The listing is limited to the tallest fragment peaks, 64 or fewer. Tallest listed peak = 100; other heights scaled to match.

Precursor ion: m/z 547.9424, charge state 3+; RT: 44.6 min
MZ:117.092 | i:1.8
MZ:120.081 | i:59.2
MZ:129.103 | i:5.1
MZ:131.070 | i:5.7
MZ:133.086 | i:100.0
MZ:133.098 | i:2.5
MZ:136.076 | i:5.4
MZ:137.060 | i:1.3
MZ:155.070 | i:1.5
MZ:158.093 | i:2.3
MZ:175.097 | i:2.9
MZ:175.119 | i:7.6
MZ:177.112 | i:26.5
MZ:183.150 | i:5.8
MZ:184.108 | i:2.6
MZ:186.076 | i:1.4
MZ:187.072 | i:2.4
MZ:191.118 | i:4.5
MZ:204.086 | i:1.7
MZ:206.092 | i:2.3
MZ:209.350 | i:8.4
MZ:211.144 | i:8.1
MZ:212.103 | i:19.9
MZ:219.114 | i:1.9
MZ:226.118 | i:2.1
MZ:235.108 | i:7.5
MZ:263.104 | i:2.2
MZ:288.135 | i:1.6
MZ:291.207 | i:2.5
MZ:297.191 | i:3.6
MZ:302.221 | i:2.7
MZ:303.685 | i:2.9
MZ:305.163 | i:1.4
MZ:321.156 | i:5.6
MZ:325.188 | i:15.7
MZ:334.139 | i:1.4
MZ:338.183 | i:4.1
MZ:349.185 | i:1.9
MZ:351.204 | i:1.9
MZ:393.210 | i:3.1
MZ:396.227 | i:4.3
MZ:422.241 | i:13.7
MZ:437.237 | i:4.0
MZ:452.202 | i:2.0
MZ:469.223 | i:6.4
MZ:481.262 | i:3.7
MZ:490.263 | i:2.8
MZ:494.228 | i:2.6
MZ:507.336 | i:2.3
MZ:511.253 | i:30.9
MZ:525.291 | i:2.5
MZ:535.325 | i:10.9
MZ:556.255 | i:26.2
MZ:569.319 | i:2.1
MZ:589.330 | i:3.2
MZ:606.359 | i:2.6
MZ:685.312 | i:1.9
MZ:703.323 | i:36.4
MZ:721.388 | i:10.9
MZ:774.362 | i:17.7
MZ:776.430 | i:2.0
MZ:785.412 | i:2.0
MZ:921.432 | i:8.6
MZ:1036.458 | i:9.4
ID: [+26.0157]-IAPNLADFAFSMYR
Reliability: highly likely
Not ruled out: none found
Precursor mass error: +2.0 ppm | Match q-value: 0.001 | Precursor neutral mass: 1640.805 Da | Order taken from the database: I1-A2, P3-N4
Labelled peaks:
175.119 → y1
338.183 → y2
469.223 → y3
556.255 → y4
703.323 → y5
774.362 → y6
921.432 → y7
1036.458 → y8
211.144 → b2
422.241 → b4
535.325 → b5
606.359 → b6
721.388 → b7
158.093 → y1-NH3
321.156 → y2-NH3
452.202 → y3-NH3
685.312 → y5-H2O
589.330 → b6-NH3
183.150 → a2
184.108 → int(PN-CO)
187.072 → int(AD)
191.118 → int(FA-CO)
212.103 → int(PN)
219.114 → int(FA)
235.108 → int(FS)
263.104 → int(DF)
325.188 → int(PNL)
334.139 → int(ADF)
396.227 → int(APNL)
511.253 → int(PNLAD)
120.081 → immonium F
136.076 → immonium Y

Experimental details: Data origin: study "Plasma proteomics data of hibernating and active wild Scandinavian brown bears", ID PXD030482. Sampled organism(s): Ursus arctos arctos. Recorded for this sample: material: blood plasma (EDTA); extract: 50K MWCO filter permeate. Enzyme used for proteolysis: trypsin. Note that the data were acquired on Q Exactive HF with HCD fragmentation.